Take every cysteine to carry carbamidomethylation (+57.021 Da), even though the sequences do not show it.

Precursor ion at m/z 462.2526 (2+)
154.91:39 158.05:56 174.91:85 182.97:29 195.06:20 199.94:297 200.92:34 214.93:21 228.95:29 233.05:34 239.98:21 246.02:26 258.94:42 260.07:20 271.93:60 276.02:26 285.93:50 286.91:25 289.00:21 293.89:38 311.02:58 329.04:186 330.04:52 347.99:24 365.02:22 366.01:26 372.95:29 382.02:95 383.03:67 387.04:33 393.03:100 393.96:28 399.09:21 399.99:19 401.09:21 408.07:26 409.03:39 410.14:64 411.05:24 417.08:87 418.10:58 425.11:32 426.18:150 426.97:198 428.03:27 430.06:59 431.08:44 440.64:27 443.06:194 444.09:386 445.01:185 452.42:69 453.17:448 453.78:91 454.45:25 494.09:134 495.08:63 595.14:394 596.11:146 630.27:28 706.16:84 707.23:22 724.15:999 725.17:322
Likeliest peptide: AKETTFAR
Match confidence: secure
Not ruled out: none
Calculated monoisotopic mass: 922.4872 Da
Error: +3.7 ppm
Intensity explained: 55%
Protein: DNA ligase (ligA, Q8XBL5)
Location: 503-510
Organism: Escherichia coli
Residues whose order the peaks leave open: A1-K2
Ions assigned: 174.91 -> y(1) | 182.97 -> b(2)-NH3 | 199.94 -> b(2) | 228.95 -> y(2)-NH3 | 246.02 -> y(2) | 311.02 -> b(3)-H2O | 329.04 -> b(3) | 393.03 -> y(3) | 393.96 -> y(3) 13C | 430.06 -> b(4) | 453.17 -> parent-H2O^2+ | 494.09 -> y(4) | 595.14 -> y(5) | 596.11 -> y(5) 13C | 706.16 -> y(6)-H2O | 724.15 -> y(6) | 725.17 -> y(6) 13C

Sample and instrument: organism=Escherichia coli. The study compares the proteome of Escherichia coli in exponential growth in LB with cells that were suddenly shifted to carbon-free M9 salts for 4 hours. Each condition has two biological replicates, analysed label-free. Conditions of this sample: material: cells. Cleaved with trypsin. MS instrument: LTQ Orbitrap Elite | fragmentation: CID. The fragment scans are low resolution (about ±0.5 m/z).